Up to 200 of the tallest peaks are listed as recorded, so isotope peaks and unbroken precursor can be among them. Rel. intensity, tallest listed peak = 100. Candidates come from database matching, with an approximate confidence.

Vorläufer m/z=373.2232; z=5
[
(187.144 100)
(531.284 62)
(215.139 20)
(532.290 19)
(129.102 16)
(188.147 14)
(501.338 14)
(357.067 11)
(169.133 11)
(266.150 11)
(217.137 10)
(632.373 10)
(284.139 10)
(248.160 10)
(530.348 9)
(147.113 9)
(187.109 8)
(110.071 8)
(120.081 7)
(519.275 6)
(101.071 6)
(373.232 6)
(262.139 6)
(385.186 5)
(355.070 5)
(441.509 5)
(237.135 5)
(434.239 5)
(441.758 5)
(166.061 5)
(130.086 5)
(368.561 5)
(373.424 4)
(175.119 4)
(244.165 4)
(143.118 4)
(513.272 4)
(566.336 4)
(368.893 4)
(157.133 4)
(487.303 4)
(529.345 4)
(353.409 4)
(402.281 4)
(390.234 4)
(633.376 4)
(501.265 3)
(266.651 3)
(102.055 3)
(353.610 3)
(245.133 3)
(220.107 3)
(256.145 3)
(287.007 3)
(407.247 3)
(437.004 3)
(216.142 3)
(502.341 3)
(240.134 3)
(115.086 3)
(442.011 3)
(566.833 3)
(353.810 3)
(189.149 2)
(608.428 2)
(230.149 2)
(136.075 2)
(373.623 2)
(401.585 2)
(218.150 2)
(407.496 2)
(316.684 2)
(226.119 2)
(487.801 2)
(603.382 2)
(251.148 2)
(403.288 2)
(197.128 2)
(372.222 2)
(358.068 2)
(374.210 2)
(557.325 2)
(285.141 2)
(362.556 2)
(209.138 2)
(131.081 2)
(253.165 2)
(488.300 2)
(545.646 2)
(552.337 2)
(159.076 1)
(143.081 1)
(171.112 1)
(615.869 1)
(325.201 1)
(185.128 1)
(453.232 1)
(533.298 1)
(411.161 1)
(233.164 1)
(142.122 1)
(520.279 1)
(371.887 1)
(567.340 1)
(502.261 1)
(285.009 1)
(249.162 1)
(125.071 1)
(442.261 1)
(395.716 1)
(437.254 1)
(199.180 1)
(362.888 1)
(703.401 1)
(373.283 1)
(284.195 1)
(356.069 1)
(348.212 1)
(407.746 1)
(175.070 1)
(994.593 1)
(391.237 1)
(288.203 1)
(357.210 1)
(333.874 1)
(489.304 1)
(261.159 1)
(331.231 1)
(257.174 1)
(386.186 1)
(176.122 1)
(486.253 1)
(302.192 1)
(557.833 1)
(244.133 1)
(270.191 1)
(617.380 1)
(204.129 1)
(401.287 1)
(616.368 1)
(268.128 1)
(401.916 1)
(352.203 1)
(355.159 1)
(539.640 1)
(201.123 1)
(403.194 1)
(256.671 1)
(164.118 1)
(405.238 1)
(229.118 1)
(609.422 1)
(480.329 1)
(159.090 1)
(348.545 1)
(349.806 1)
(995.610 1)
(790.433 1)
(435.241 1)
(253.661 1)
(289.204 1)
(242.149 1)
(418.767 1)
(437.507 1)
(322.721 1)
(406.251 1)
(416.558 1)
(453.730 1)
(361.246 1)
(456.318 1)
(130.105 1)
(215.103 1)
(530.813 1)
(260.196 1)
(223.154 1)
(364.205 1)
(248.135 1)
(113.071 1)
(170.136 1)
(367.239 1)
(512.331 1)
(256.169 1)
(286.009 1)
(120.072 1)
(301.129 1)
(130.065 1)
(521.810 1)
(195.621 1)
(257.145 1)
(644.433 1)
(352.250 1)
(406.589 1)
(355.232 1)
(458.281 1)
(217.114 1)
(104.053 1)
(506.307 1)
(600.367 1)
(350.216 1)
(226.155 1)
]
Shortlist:
1. VHLRPLKLDSALEKDK (confidence 0.90)
Monoisotopic mass: 1861.0785 Da
Share of listed intensity explained: 15%
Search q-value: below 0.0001
Protein match: Mitochondrial inner membrane m-AAA protease component AFG3L2 (Afg3l2, Q8JZQ2)
Residues: 488-503
Precursor neutral mass: 1861.080 Da
Residues the ladder does not order: L6-L8
Annotation: imm E 102.055, imm H 110.071, y1-H2O 129.102, y1-NH3 130.086, y1-H2O iso1 130.105, y1 147.113, y3-NH3++ 187.109, y3++ 195.621, a2 209.138, b2 237.135, y2-H2O 244.133, b4++ 253.661, y2 262.139, b5++ 302.192, y5++ 316.684, b3 350.216, y6++ 352.203, y15^5 353.409, y15^5 iso1 353.610, y15^5 iso2 353.810, y3-H2O 372.222, y3 390.234, y3 iso1 391.237, y7++ 395.716, y8++ 453.232, y8++ iso1 453.730, y4-H2O 501.265, y4 519.275, y4 iso1 520.279, b11++ 615.869, b11++ iso1 616.368, y6 703.401, y7 790.433

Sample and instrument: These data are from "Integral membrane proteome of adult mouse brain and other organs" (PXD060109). organism=Mus musculus. Experimental condition: genotype: wild type; material: lung; extract: integral membrane fraction (carbonate-extracted); time: adult. The proteins were cleaved with trypsin.